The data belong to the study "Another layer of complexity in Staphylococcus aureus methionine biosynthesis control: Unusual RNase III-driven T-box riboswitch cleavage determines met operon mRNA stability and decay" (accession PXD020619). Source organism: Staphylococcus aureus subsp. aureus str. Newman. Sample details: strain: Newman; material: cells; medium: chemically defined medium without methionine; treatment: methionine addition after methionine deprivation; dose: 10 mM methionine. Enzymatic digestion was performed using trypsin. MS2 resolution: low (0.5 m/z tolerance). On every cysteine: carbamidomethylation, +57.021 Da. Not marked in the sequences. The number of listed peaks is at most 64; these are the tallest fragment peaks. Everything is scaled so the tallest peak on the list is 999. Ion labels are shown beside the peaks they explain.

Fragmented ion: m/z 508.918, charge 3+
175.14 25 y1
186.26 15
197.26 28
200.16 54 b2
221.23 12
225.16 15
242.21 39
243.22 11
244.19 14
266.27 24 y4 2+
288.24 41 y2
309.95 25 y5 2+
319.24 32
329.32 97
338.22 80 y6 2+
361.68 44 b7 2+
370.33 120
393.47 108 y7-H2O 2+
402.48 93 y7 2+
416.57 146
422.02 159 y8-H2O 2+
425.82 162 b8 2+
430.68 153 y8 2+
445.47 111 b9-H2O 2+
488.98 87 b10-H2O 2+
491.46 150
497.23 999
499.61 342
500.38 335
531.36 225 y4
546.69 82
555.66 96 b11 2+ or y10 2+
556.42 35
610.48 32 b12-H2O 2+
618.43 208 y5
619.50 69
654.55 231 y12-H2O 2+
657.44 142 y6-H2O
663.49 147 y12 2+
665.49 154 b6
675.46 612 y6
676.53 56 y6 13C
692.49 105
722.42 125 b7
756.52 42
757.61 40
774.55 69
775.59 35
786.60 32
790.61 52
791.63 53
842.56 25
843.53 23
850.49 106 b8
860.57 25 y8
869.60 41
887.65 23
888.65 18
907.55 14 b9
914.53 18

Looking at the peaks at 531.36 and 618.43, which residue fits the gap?
The gap equals 87.07 and corresponds to serine (S), which has a residue mass of 87.03.

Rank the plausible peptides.
1. AKSQSYGQGSDQIR (99%)

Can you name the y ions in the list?
y1, y2, y4, y5, y6, y7, y8 and y12.

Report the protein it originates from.
Type VII secretion system extracellular protein A (esxA, P0C046), residues 13 to 26.

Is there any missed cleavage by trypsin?
1 left uncut: after K2.

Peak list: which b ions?
b2, b6, b7, b8 and b9.